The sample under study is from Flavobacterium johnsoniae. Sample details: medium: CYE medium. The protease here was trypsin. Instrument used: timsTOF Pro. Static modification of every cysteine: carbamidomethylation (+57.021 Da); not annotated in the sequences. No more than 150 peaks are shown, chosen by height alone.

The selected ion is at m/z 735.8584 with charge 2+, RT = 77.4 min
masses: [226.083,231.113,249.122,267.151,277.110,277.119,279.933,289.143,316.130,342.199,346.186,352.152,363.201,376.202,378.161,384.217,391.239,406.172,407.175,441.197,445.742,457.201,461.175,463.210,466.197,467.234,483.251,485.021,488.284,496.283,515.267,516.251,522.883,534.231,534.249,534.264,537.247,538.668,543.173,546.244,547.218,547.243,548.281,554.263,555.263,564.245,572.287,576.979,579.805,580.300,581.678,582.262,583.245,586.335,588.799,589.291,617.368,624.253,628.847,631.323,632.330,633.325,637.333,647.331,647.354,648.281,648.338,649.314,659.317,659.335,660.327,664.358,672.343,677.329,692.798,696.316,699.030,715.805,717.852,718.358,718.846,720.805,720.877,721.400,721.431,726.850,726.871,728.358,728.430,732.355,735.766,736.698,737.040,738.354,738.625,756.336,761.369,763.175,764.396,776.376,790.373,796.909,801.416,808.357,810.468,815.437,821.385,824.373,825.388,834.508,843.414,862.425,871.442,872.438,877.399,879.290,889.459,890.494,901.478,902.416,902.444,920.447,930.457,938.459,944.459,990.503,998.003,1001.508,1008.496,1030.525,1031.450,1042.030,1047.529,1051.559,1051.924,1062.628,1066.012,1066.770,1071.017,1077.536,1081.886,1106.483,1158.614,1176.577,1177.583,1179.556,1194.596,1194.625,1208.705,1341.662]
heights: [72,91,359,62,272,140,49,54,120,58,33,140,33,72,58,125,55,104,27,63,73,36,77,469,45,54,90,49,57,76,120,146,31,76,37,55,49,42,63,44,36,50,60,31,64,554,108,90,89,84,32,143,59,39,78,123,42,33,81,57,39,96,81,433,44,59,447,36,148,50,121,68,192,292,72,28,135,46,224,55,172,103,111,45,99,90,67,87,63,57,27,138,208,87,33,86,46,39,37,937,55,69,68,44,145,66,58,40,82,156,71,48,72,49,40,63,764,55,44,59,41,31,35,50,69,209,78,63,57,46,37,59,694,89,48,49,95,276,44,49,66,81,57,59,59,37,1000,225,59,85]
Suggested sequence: EFFGTIELASGGDK
ID confidence: 99%
Also possible: none in contention
Modifications: none
Theoretical neutral mass: 1469.7038 Da
Mass error: -1.1 ppm
Matched intensity: 42%
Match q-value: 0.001
Source protein: Porin (SAMN05444388_101124, A0A1M5FVJ1)
Taxon: Flavobacterium johnsoniae
Termini: one end was not made by the enzyme
Stretches of unproven order: S10-K14
Assigned peaks: y12 at 1194.60, y8 at 776.38, y9 at 889.46, y11 at 1047.53, b5-H2O at 564.25, y5 at 463.21, y7 at 647.33, a2 at 249.12, b6-H2O at 677.33, y10 at 990.50, b5 at 582.26, b2 at 277.12, y12-NH3 2+ at 589.29, y11-H2O 2+ at 515.27, b3-H2O at 406.17, prec-H2O 2+ at 726.85, y13 at 1341.66, y12-H2O 2+ at 588.80, y9-H2O at 871.44, y12-H2O at 1176.58, y12-NH3 at 1177.58, b9 at 1008.50, y9-H2O M+1 at 872.44, b10-H2O at 1077.54, b7 at 824.37, y6 at 534.25, b3-H2O M+1 at 407.18